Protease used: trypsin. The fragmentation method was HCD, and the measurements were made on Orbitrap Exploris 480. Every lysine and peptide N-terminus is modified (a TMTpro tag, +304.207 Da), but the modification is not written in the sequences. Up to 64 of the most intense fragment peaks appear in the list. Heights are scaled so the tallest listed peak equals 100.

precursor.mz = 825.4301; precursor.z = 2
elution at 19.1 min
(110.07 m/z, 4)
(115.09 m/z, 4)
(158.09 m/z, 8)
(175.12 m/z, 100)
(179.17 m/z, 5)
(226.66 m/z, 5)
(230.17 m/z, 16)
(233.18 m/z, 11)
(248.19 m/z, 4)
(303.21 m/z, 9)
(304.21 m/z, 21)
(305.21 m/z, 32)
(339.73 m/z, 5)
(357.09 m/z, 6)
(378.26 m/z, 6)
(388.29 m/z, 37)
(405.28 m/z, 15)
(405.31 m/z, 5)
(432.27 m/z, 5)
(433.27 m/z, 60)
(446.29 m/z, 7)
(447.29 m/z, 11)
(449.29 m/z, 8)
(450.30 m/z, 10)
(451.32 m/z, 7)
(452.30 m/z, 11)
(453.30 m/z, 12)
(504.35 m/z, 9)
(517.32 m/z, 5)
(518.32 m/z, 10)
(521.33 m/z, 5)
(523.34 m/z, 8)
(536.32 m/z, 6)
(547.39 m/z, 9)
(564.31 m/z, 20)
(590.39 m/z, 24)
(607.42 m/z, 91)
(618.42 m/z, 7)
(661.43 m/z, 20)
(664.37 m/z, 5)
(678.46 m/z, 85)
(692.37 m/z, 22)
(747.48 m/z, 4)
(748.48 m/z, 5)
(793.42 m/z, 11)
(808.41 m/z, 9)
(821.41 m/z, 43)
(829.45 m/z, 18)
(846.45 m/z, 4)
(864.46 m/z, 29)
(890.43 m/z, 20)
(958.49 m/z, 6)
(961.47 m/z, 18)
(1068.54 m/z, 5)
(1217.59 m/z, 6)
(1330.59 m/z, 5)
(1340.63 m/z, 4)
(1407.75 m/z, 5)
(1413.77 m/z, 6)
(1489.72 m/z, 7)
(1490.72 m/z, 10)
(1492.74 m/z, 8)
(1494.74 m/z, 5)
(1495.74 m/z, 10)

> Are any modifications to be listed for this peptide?
Yes, the following: trioxidation on C5.

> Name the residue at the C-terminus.
Arginine, i.e. R.

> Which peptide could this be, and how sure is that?
QMQEC(triox)AKR (90%)

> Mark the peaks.
mz,ion
175.12,y1
607.42,y2
678.46,y3
829.45,y4
958.49,y5
1217.59,y7
433.27,b1
564.31,b2
692.37,b3
821.41,b4
158.09,y1-NH3
590.39,y2-NH3
661.43,y3-NH3
1068.54,y6-H2O
405.28,a1
536.32,a2
664.37,a3
793.42,a4
504.35,AK internal
305.21,tag ion

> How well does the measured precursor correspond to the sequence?
m/z calculated: 825.4334. Resulting error: -4.0 ppm.